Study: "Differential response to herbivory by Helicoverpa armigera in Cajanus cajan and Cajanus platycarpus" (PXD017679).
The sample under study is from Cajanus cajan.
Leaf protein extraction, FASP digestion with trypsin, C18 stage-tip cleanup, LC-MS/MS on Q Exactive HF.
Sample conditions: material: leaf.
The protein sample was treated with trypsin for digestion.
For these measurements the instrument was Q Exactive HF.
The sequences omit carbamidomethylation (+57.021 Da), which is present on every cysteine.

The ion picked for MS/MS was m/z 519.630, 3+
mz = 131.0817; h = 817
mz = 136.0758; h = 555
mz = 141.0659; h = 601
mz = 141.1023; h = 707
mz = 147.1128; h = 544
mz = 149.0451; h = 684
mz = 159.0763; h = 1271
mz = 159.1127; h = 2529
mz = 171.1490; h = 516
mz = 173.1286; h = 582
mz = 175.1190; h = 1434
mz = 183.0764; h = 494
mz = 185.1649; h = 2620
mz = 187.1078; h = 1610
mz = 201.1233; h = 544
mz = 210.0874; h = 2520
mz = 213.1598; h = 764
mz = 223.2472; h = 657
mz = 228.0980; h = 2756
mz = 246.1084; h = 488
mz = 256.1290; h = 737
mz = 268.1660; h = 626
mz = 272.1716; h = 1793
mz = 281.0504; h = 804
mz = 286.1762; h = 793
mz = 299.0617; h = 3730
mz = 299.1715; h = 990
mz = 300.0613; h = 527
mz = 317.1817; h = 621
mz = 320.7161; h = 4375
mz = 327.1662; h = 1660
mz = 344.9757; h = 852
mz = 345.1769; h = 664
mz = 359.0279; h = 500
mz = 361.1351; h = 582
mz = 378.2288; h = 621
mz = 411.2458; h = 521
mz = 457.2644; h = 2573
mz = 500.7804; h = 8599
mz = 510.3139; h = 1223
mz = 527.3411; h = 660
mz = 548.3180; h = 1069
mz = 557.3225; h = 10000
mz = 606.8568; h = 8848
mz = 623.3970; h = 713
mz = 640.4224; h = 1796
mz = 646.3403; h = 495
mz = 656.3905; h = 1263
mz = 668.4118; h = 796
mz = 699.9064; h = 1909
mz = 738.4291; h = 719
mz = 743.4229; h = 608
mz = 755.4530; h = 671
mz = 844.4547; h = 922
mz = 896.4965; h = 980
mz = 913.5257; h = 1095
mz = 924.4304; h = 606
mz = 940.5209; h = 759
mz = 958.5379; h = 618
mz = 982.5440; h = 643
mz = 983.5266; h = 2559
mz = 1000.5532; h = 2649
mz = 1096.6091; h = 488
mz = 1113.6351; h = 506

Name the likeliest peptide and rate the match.
1. ASSVVISGTDIVRPR (firm, 99%)

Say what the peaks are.
a2 = 131.0817; b2-H2O = 141.0659; b2 = 159.0763; internal-SV-CO = 159.1127; internal-IS-CO = 173.1286; y1 = 175.1190; internal-VI-CO = 185.1649; internal-SV = 187.1078; internal-IS = 201.1233; internal-VI = 213.1598; b3-H2O = 228.0980; b3 = 246.1084; internal-SVV-H2O = 268.1660; y2 = 272.1716; internal-SVV = 286.1762; a4 = 317.1817; y5²⁺ = 320.7161; b4-H2O = 327.1662; b4 = 345.1769; internal-SGTD = 361.1351; y6²⁺ = 378.2288; y3-NH3 = 411.2458; y8²⁺ = 457.2644; y9²⁺ = 500.7804; y4-NH3 = 510.3139; y4 = 527.3411; y10-H2O²⁺ = 548.3180; y11²⁺ = 606.8568; y5-NH3 = 623.3970; y5 = 640.4224; y12²⁺ = 656.3905; y13²⁺ = 699.9064; y6-NH3 = 738.4291; y14²⁺ = 743.4229; y6 = 755.4530; y8-NH3 = 896.4965; y8 = 913.5257; y9-H2O = 982.5440; y9-NH3 = 983.5266; y9 = 1000.5532; y10-NH3 = 1096.6091; y10 = 1113.6351